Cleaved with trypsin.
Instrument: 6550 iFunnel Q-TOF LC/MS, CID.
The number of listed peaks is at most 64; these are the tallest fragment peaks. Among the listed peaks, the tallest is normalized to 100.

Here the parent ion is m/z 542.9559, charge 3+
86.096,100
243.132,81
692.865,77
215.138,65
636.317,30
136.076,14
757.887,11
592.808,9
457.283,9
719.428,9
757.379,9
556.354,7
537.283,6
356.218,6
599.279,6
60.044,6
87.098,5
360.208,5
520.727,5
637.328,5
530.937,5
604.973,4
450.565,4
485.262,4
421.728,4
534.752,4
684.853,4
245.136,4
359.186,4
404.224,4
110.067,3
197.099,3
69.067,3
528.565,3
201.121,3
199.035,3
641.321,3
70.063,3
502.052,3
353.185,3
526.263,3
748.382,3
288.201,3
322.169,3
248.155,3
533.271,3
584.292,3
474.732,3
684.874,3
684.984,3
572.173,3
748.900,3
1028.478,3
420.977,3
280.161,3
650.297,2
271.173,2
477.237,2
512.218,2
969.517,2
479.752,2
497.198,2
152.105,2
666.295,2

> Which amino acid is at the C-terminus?
Lysine, i.e. K.

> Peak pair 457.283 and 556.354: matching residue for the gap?
Peak-to-peak difference 99.071; matches valine (V), residue mass 99.068.

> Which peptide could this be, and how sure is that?
LELSTGGSYYVGRPK (near certain, 99%)

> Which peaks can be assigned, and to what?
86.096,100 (immonium L/I)
243.132,81 (b2)
692.865,77 (y13 2+)
215.138,65 (a2)
636.317,30 (y12 2+)
136.076,14 (immonium Y)
757.887,11 (y14 2+ 13C)
592.808,9 (y11 2+)
457.283,9 (y4)
719.428,9 (y6)
757.379,9 (y14 2+)
556.354,7 (y5)
537.283,6 (parent-NH3 3+)
356.218,6 (b3)
599.279,6 (?)
60.044,6 (immonium S)
87.098,5 (immonium L/I 13C)
360.208,5 (y6 2+)
520.727,5 (?)
637.328,5 (?)
530.937,5 (?)
604.973,4 (?)
450.565,4 (?)
485.262,4 (y8 2+)
421.728,4 (?)
534.752,4 (?)
684.853,4 (?)
245.136,4 (?)
359.186,4 (?)
404.224,4 (?)
110.067,3 (?)
197.099,3 (?)
69.067,3 (?)
528.565,3 (?)
201.121,3 (LS internal)
199.035,3 (?)
641.321,3 (?)
70.063,3 (immonium P)
502.052,3 (?)
353.185,3 (?)
526.263,3 (?)
748.382,3 (y14-H2O 2+)
288.201,3 (?)
322.169,3 (?)
248.155,3 (?)
533.271,3 (y10-H2O 2+)
584.292,3 (y11-NH3 2+)
474.732,3 (?)
684.874,3 (?)
684.984,3 (?)
572.173,3 (?)
748.900,3 (?)
1028.478,3 (?)
420.977,3 (?)
280.161,3 (?)
650.297,2 (?)
271.173,2 (?)
477.237,2 (?)
512.218,2 (?)
969.517,2 (y8)
479.752,2 (?)
497.198,2 (?)
152.105,2 (?)
666.295,2 (?)

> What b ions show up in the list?
b2 and b3.

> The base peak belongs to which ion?
Peak at m/z 86.096, assigned immonium L/I: the immonium ion of leucine or isoleucine.

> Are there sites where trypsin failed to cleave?
No, none.

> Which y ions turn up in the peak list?
y4, y5, y6, y8, y11, y12, y13 and y14.